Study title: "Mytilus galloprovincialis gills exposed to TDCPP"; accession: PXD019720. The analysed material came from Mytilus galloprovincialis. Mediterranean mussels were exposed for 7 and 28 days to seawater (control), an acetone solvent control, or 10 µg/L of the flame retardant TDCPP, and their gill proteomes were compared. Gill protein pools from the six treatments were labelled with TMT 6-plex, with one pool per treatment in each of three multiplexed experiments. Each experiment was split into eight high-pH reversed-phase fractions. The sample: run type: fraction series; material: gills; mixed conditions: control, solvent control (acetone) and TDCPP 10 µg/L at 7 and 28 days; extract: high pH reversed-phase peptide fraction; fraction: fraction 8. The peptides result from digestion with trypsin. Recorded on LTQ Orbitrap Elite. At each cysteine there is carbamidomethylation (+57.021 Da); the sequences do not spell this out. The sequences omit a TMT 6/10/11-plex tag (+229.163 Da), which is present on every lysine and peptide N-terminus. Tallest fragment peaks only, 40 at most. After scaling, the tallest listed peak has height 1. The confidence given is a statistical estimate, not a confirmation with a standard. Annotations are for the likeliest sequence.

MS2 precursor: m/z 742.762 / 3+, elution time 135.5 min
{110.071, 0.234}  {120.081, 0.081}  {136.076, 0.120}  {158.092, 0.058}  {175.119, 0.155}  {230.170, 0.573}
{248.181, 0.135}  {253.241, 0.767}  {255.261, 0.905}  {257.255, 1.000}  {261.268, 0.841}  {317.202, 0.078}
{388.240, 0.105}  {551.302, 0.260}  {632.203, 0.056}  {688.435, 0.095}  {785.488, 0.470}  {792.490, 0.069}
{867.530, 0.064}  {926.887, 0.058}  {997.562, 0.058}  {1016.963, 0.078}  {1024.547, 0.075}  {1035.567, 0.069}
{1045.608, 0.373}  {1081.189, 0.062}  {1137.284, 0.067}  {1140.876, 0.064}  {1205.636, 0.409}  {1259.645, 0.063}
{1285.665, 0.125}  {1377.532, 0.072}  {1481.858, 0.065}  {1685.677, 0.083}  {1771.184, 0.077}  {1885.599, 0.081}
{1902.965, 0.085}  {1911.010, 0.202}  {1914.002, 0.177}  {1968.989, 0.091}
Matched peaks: 136.08 [imm. Y] | 158.09 [y1-NH3] | 175.12 [y1] | 230.17 [cleaved tag] | 317.20 [b1] | 388.24 [b2] | 551.30 [b3] | 688.44 [y6] | 785.49 [y7] | 1045.61 [y9] | 1205.64 [y10]
Candidate: SAYIKCPYPLTISVR - confident, 99%
Modifications: only the fixed ones
Calculated mass: 2225.2648 Da
Intensity explained: 32%
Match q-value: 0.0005
Organism: Mytilus galloprovincialis
Observed mass: 2225.264 Da
Residues the ladder does not order: I4-K5, P7-Y8, L10-V14